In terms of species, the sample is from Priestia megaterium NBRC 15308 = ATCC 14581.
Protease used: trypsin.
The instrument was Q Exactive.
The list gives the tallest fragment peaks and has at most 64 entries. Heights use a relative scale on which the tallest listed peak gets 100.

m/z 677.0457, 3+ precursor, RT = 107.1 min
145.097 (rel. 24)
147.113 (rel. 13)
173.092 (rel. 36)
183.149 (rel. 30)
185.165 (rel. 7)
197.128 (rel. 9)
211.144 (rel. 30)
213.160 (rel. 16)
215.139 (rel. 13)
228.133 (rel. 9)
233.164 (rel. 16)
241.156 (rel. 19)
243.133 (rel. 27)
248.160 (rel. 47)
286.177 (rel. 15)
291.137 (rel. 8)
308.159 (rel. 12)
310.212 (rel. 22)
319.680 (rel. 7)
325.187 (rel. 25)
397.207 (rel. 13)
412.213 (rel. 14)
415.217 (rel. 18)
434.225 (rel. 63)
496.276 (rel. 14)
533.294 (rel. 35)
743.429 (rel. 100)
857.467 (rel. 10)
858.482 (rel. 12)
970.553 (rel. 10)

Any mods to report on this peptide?
No, none.

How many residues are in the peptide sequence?
The peptide is 19 residues long.

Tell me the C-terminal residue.
Lysine, symbol K.

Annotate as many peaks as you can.
147.113 → y_1
248.160 → y_2
434.225 → y_4
533.294 → y_5
743.429 → y_7
857.467 → y_8
970.553 → y_9
173.092 → b_2
286.177 → b_3
415.217 → b_4
397.207 → b_4-H2O
145.097 → a_2
183.149 → internal PL-CO
185.165 → internal IV-CO
211.144 → internal PL
213.160 → internal IV
215.139 → internal LE-CO
228.133 → internal LN
243.133 → internal LE
310.212 → internal PLV
325.187 → internal LNP
496.276 → internal PLVGE

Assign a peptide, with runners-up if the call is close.
TALEIVDGLFLNPLVGETK
Confidence in the match: firm, 99%